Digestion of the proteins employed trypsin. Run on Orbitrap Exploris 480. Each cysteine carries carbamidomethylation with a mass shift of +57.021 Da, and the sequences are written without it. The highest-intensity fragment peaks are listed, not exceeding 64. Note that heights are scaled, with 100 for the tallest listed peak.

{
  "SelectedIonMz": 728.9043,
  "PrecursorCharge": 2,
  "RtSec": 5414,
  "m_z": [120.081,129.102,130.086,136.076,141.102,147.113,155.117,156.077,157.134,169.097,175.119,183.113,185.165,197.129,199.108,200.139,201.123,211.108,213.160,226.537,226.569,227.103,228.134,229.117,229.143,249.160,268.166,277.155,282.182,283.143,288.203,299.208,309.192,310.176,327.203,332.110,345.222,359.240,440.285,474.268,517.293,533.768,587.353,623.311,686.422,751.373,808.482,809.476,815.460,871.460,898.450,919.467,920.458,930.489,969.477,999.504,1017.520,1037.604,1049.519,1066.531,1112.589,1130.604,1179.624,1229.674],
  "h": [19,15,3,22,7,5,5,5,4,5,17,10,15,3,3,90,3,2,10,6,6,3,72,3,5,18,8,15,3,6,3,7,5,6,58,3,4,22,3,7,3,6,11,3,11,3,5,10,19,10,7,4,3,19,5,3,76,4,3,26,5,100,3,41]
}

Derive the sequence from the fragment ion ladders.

Converting the precursor at m/z 728.9043 (2+) to neutral mass gives 1455.794 Da.

y series | from C-terminus | start H2O + H+ (19.018):
y1 175.119: +156.101 = R
y2 288.203: +113.084 = L/I
y3 359.240: +71.037 = A
y4 474.268: +115.028 = D
y5 587.353: +113.085 = L/I
y6 686.422: +99.069 = V
y7 815.460: +129.038 = E
y8 930.489: +115.029 = D
y9 1017.520: +87.031 = S
y10 1130.604: +113.084 = L/I
y11 1229.674: +99.070 = V
The gap from the last y ion to the whole peptide (MH+) is 227.13, which corresponds to a gap, perhaps A + R, or L/I + N, or Q + V

Starting from a proton (1.007), the b series reads from the N-terminus:
b2 228.134: +227.127 = a gap, perhaps A + R, or L/I + N, or Q + V
b3 327.203: +99.069 = V
b4 440.285: +113.082 = L/I

These singly charged ions give only part of the sequence: (227.127 Da)VLSDEVLDALR. Leu and Ile weigh the same, so both are written L.

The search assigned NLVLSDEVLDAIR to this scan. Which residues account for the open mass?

227.127 = NL (calculated 227.127)
The peptide's calculated mass is 1455.793 Da.

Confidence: 99%
Peak identities:
175.12: y1 +R
288.20: y2 +I
359.24: y3 +A
474.27: y4 +D
587.35: y5 +L
686.42: y6 +V
815.46: y7 +E
930.49: y8 +D
1017.52: y9 +S
1130.60: y10 +L
1229.67: y11 +V
228.13: b2 +NL
327.20: b3 +V
440.29: b4 +L
999.50: y9-18
1112.59: y10-18
211.11: b2-17
309.19: b3-18
310.18: b3-17
200.14: a2
299.21: a3
183.11: internal-LS-18
185.17: internal-LV-28
201.12: internal-LS
213.16: internal-LV
229.12: internal-EV
332.11: internal-SDE